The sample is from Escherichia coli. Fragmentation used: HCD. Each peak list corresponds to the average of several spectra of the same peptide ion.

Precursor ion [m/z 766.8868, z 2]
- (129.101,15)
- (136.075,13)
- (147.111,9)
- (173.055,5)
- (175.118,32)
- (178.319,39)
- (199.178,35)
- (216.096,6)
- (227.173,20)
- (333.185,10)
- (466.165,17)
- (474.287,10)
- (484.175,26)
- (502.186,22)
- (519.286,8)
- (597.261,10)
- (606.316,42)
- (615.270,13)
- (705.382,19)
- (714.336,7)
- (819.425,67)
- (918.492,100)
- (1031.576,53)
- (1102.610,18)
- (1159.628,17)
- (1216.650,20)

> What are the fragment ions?
173.055 b2 | 175.118 y1 | 333.185 y3 | 484.175 b7-H2O | 502.186 b7 | 519.286 y5 | 597.261 b8-H2O | 606.316 y6 | 615.270 b8 | 705.382 y7 | 714.336 b9 | 819.425 y8 | 918.492 y9 | 1031.576 y10 | 1102.610 y11 | 1159.628 y12 | 1216.650 y13

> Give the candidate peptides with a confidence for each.
N(+0.98)GGSGGAIVNVSSVASR
Probability: 0.99
Runners-up: none in contention

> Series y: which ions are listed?
y1, y3, y5, y6, y7, y8, y9, y10, y11, y12 and y13.

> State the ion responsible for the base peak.
The ion observed at m/z 918.492 is y9. It represents the last 9 residues (VNVSSVASR), charge 1+.

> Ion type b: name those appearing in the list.
b2, b7, b8 and b9.

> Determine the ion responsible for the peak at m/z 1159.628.
The ion at m/z 1159.628 is y12, corresponding to the last 12 residues (GAIVNVSSVASR), charge 1+.